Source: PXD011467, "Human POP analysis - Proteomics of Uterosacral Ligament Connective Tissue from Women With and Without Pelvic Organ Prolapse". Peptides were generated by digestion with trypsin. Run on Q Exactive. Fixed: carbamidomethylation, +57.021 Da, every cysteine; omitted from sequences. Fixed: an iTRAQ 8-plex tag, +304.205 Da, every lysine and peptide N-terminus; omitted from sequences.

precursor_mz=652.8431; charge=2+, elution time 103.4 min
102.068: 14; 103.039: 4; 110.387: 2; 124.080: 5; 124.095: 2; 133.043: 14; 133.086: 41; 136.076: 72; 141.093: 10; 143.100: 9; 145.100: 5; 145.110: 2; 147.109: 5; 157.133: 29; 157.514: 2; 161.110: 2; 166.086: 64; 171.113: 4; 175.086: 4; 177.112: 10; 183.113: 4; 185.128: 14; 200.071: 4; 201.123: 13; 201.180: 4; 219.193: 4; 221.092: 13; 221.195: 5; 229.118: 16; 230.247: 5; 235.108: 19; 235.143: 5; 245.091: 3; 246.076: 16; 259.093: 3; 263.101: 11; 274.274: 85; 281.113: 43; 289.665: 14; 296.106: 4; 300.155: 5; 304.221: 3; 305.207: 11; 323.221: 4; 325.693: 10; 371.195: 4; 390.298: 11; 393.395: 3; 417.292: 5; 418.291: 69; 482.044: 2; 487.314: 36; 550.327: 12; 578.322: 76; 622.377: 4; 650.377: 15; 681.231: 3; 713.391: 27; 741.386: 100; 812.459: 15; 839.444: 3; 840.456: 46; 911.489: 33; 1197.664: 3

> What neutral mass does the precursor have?
In daltons, 1303.672, from (m/z − 1.00728) × 2.

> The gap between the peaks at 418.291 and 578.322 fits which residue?
The separation is 160.031, consistent with cysteine (C) with carbamidomethylation at residue mass 160.031.

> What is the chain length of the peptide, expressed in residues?
Residue count: 8.

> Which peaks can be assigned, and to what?
133.043: imm. C(cam)
136.076: imm. Y
157.133: internal AL-CO
166.086: y1+
171.113: internal VA
185.128: internal AL
201.123: internal LD-CO
229.118: internal LD
263.101: y2-H2O+
281.113: y2+
300.155: internal ALD
390.298: a1+
418.291: b1+
550.327: a2+
578.322: b2+
713.391: a3+
741.386: b3+
812.459: a4+
840.456: b4+
911.489: b5+

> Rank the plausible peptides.
LCYVALDF
Assignment confidence: confident

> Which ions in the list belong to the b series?
b1, b2, b3, b4 and b5.

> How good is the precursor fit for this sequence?
The m/z should be 652.8467 in theory, so the error is -5.6 ppm.